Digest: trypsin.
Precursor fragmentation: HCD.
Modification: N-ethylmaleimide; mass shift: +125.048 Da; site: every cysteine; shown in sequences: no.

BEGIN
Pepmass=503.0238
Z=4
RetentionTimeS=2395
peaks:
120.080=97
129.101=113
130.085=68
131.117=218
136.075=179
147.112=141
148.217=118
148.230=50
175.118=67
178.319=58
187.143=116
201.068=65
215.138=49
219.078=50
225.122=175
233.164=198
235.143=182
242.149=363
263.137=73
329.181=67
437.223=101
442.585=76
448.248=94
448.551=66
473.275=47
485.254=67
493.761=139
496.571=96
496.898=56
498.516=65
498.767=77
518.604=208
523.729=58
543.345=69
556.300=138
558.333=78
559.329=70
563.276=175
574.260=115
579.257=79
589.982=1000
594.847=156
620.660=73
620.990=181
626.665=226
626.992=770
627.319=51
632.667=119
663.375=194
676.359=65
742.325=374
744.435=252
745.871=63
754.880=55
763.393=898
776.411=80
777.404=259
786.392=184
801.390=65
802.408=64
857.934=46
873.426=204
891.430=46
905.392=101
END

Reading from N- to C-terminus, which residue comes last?
Lysine (K)

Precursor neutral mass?
By the relation M = (m/z − 1.00728) × 4, M is 2008.066 Da.

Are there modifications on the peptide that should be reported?
No reportable modification.

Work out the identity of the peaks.
147.11 [y1], 543.35 [y5], 559.33 [y10++], 594.85 [y11++], 663.38 [y12++], 442.59 [y12+++], 777.40 [y13++], 518.60 [y13+++], 556.30 [y14+++], 589.98 [y15+++], 632.67 [y16+++], 242.15 [b2], 129.10 [y1-H2O], 130.09 [y1-NH3], 215.14 [y4-NH3++], 225.12 [b2-NH3], 498.52 [precursor-H2O++++], 498.77 [precursor-NH3++++]

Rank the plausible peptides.
LQTLCHASRPPHPVSLK (99%)

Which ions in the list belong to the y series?
y1, y5, y10, y11, y12, y13, y14, y15 and y16.

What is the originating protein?
Nitric oxide synthase-interacting protein zinc-finger domain-containing protein (AAT19DRAFT_9221, A0A2T0AJG8, Rhodotorula toruloides), residues 201 to 217 (not unique: other genes encoding it, 1).